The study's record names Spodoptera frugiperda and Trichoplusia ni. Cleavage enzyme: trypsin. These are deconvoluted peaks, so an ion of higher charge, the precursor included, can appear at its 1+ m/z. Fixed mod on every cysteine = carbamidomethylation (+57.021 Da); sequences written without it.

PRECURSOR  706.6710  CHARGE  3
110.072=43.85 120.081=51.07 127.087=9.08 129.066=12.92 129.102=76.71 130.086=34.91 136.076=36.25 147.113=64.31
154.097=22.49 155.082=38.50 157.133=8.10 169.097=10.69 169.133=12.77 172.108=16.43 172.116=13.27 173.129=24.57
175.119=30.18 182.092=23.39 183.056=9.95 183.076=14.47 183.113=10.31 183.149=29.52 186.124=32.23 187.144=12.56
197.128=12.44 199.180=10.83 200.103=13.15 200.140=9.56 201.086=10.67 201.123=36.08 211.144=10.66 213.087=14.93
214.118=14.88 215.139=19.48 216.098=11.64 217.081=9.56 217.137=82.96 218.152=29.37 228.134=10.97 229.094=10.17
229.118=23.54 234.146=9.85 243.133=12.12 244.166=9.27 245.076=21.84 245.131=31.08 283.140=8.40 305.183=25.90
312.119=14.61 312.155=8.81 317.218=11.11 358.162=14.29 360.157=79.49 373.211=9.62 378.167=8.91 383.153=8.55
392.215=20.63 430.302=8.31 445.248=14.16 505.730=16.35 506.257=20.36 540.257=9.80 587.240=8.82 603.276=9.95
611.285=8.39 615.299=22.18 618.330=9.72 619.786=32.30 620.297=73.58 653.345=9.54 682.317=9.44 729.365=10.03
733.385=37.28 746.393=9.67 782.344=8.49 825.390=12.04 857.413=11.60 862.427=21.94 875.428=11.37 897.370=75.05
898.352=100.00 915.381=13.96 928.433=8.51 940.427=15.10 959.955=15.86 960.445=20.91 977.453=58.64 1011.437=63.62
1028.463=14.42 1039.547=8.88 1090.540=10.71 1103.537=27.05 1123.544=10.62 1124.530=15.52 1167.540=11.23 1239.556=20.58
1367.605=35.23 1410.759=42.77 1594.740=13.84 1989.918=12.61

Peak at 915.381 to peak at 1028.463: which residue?
The separation is 113.082, consistent with leucine or isoleucine (L/I) at residue mass 113.084.

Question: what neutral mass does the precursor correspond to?
(m/z − 1.00728) × 3 = 2116.991 Da.

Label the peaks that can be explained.
y1 (147.113), y2 (218.152), y3 (305.183), y4 (392.215), y5 (506.257), y6 (620.297), y7 (733.385), y8 (862.427), y9 (977.453), y10 (1090.540), y17++ (959.955), b2 (200.103), b8 (915.381), b9 (1028.463), y1-H2O (129.102), y1-NH3 (130.086), y2-H2O (200.140), y2-NH3 (201.123), y6-NH3 (603.276), b2-H2O (182.092), b2-NH3 (183.076), b3-NH3 (312.119), b4-NH3 (383.153), b7-H2O (782.344), b8-H2O (897.370), b8-NH3 (898.352), b9-NH3 (1011.437), b9-H2O++ (505.730), b10-H2O (1123.544), b10-NH3 (1124.530), b11-NH3 (1239.556), b11-H2O++ (619.786), b12-H2O (1367.605), b14-H2O (1594.740), a2 (172.108), internal AE (201.086), internal EL-CO (215.139), internal DE-CO (217.081), internal LN (228.134), internal NN (229.094), internal DL (229.118), internal EL (243.133), internal DE (245.076), internal LDE (358.162), internal NSSA (360.157), y17++ isotope (960.445)

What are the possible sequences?
#1 QAEAERDDLLDELNNSSAK [firm, 99%]

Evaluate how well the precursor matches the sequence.
Computed m/z 706.6697, giving +1.8 ppm error.